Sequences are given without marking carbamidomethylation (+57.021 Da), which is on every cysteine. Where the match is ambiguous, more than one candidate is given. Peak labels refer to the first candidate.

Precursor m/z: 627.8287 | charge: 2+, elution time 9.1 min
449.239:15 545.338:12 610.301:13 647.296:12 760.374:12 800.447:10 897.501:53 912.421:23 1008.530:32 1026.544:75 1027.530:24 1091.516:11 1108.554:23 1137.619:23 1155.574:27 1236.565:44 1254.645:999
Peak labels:
| m/z | ion |
|---|---|
| 800.447 | y7 |
| 897.501 | y8 |
| 912.421 | b8 |
| 1008.530 | y9-H2O |
| 1026.544 | y9 |
| 1091.516 | b10-NH3 |
| 1108.554 | b10 |
| 1155.574 | y10 |
| 1254.645 | precursor |
Suggested sequence: VEEPAKEEPVK 99%
Modified residues: none
Elemental formula: C55H91N13O20
Precursor error: -6.0 ppm
Bonds covered: 6 of 10
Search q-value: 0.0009
Taxon: Periconia digitata

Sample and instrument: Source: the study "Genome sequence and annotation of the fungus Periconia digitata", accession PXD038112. Sampled organism(s): Periconia digitata. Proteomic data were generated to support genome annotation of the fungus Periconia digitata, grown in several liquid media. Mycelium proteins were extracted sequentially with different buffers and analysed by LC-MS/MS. Sample details: strain: Y3 (CNCM I-4278); material: mycelium. Enzyme: trypsin. The instrument was timsTOF Pro.